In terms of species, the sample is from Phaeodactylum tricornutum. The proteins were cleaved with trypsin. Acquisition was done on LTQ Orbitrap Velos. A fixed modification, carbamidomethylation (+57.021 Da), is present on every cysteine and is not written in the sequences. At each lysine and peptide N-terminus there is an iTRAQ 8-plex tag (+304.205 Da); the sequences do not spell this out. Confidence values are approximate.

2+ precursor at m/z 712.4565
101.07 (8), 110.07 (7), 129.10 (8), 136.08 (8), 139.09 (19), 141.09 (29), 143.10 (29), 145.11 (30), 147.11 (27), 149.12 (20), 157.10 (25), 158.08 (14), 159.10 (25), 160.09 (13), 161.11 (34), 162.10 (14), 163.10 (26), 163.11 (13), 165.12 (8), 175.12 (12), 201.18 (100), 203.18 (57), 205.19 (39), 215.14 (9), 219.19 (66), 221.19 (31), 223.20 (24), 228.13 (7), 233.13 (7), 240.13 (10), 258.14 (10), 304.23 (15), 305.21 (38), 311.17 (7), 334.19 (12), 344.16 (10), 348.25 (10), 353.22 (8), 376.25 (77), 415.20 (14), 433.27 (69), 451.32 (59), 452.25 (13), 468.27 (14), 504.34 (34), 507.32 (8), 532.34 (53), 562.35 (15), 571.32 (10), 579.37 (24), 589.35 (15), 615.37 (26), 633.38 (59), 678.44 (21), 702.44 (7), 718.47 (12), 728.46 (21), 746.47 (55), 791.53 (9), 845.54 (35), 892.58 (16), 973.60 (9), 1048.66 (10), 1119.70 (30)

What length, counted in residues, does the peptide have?
A total of 8 residues.

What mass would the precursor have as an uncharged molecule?
The calculation (m/z − 1.00728) × 2 returns 1422.898 Da.

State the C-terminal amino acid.
K, lysine.

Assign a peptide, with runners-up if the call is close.
AGVTLVQK (high, 99%)

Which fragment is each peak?
101.07 imm. Q | 240.13 internal GVT-H2O | 258.14 internal GVT | 305.21 cleaved tag | 348.25 a1 | 376.25 b1 | 433.27 b2 | 451.32 y1 | 504.34 a3 | 532.34 b3 | 562.35 y2-NH3 | 579.37 y2 | 615.37 b4-H2O | 633.38 b4 | 678.44 y3 | 718.47 a5 | 728.46 b5-H2O | 746.47 b5 | 791.53 y4 | 845.54 b6 | 892.58 y5 | 973.60 b7 | 1048.66 y7

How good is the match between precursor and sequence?
Referenced to the computed m/z of 712.4583, the error is -2.5 ppm.

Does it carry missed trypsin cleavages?
No.

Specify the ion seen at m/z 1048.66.
m/z 1048.66 is assigned as y7, that is, the last 7 residues (GVTLVQK), charge 1+.